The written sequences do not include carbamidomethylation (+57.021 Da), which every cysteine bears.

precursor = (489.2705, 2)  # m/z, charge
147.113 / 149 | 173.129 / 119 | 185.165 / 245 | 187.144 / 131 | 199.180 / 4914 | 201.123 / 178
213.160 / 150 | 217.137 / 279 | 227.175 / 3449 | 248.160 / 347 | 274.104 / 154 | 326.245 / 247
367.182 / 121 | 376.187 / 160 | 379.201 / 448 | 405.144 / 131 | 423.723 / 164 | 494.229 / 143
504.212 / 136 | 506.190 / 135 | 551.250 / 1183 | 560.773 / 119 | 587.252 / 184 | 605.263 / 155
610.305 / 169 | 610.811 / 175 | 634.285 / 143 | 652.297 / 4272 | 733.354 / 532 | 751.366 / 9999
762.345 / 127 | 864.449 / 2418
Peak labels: y1 at 147.113; y2 at 248.160; y3 at 379.201; y4 at 494.229; y5 at 551.250; y6 at 652.297; y7 at 751.366; y7(2+) at 376.187; y8 at 864.449; b2 at 227.175; b3 at 326.245; y6-H2O at 634.285; y7-H2O at 733.354; y7-H2O(2+) at 367.182; y8-H2O(2+) at 423.723; a2 at 199.180; int VT-CO at 173.129; int LV-CO at 185.165; int VT at 201.123; int LV at 213.160; int TGD at 274.104; int TGDM at 405.144
Putative peptide: ILVTGDMTK
Conf.: 99%
Close rivals: none found
PTMs: none
Chemical formula: C42H76N10O14S
Monoisotopic mass: 976.5263 Da
Error: +0.1 ppm
Cleavages seen: 8 of 8
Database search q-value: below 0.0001
Protein match: SCP-2 sterol transfer family protein (FEAC_06180, A0A0D8FW49)
Protein positions: 113-121
Observed mass: 976.526 Da
Residues the ladder does not order: none

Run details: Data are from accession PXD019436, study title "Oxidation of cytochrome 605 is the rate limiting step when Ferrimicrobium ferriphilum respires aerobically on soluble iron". The sample was taken from Ferrimicrobium acidiphilum DSM 19497. Protein digestion was performed with trypsin. Acquisition details: instrument Orbitrap Fusion, fragmentation HCD.